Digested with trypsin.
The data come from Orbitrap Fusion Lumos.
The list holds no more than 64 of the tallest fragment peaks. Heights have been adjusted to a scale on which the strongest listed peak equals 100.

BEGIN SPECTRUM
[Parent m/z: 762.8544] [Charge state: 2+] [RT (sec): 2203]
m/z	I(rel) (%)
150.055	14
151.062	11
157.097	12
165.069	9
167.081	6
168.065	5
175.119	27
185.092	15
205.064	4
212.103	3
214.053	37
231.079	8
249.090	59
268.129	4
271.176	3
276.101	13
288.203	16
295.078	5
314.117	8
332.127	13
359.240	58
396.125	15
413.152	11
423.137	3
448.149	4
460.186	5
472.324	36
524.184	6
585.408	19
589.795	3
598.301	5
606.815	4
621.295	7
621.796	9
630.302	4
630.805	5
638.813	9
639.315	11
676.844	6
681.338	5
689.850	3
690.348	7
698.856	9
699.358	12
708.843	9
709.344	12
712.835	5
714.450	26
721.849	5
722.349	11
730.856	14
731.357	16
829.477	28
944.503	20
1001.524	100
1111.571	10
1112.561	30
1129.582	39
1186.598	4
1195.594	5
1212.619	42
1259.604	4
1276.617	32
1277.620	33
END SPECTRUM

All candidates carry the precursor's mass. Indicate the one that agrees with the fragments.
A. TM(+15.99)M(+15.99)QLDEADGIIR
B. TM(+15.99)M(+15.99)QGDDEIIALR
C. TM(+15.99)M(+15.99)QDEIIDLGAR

Which one? B, TM(+15.99)M(+15.99)QGDDEIIALR.

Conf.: 0.99
Interpreted peaks:
ion	m/z
y1	175.12
b2-CH4SO	185.09
b2-H2O	231.08
b2	249.09
y2-NH3	271.18
M(+15.99)Q internal	276.10
y2	288.20
M(+15.99)M(+15.99) internal	295.08
b3-CH4SO	332.13
y3	359.24
b3	396.13
M(+15.99)M(+15.99)Q internal	423.14
M(+15.99)QGD internal	448.15
b4-CH4SO	460.19
y4	472.32
b4	524.18
y5	585.41
y11-CH4SO++	606.82
y11-NH3++	630.30
y11-NH3++ iso1	630.81
y11++	638.81
y11++ iso1	639.32
y6	714.45
precursor-CH4SO++	730.86
precursor-CH4SO++ iso1	731.36
y7	829.48
y8	944.50
y9	1001.52
y10-H2O	1111.57
y10-NH3	1112.56
y10	1129.58
y11-CH4SO	1212.62
y11-NH3	1259.60
y11	1276.62
y11 iso1	1277.62